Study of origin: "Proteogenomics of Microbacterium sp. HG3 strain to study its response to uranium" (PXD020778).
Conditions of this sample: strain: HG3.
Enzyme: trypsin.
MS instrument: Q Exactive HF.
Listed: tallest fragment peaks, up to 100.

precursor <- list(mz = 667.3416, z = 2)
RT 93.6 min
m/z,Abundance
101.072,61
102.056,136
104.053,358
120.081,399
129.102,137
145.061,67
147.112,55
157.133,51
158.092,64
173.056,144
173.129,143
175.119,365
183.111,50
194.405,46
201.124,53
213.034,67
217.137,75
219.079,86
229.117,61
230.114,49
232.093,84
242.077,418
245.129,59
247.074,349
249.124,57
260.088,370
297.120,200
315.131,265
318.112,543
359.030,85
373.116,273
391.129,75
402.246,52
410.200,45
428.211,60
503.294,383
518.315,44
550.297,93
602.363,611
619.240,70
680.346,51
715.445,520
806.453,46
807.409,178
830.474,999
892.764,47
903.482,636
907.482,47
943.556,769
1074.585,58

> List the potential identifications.
N(+0.98)GSMLDIVTQVR (prob. 98%)

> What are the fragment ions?
y(7) at 830.47, y(8) at 943.56, y(5) at 602.36, y(6) at 715.45, b(3)-H2O at 242.08, y(4) at 503.29, b(3) at 260.09, y(1) at 175.12, imm. M at 104.05, b(4)-H2O at 373.12, b(2) at 173.06, internal-VT-CO at 173.13, internal-SM at 219.08, a(3) at 232.09, b(4) at 391.13, b(6) at 619.24, a(2) at 145.06, y(1)-NH3 at 158.09, imm. Q at 101.07, internal-LD at 229.12, internal-VT at 201.12, y(3) at 402.25, internal-VT-H2O at 183.11, internal-TQ at 230.11

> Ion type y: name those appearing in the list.
y1, y3, y4, y5, y6, y7 and y8.

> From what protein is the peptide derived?
Probable malate:quinone oxidoreductase (mqo, A0A2T7W5Q0, Microbacterium testaceum), residues 326 to 337; the same sequence is also encoded elsewhere (other genes: 1).

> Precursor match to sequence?
The calculated m/z equals 667.3427; accordingly, the error equals -1.6 ppm.